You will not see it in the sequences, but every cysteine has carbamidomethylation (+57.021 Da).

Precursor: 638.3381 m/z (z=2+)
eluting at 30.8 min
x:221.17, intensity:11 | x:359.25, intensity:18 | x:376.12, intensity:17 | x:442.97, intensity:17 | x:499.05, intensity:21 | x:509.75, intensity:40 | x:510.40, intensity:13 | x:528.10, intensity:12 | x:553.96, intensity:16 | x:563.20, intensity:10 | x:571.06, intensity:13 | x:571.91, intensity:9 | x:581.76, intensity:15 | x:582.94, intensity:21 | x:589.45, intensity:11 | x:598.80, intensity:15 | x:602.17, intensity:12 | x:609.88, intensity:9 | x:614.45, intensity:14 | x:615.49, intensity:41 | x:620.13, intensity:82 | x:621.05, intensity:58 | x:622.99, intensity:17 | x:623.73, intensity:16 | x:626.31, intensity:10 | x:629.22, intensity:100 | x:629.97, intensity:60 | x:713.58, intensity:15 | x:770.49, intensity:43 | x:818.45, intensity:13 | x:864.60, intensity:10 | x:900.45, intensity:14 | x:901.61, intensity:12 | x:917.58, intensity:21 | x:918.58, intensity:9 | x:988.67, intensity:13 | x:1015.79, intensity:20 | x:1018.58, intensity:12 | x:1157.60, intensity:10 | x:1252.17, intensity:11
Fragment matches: 359.25 -> b4, 376.12 -> y3, 509.75 -> y9++, 563.20 -> b6, 609.88 -> y11++, 614.45 -> y5, 629.22 -> precursor-H2O++, 713.58 -> y6, 770.49 -> y7, 900.45 -> b9, 917.58 -> y8, 918.58 -> y8 isotope, 1018.58 -> y9
Peptide: GSLTFGVHTTQK
Conf.: almost certain
PTMs: none
Calculated monoisotopic mass: 1274.6619 Da
Precursor error: -0.2 ppm
Backbone bonds with an ion: 7 of 11
Measured neutral mass: 1274.662 Da

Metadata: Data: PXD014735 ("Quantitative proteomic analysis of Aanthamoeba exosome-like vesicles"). Organism: Acanthamoeba castellanii. Experimental condition: strain: ATCC 30010; material: extracellular vesicles from culture supernatant; medium: PYG medium (proteose peptone yeast extract glucose); extract: exosome-like vesicle protein, trypsin digest, desalted. The digest was prepared with trypsin. The spectra come from LTQ Orbitrap, and fragmentation was by CID. MS2 resolution: low (0.5 m/z tolerance).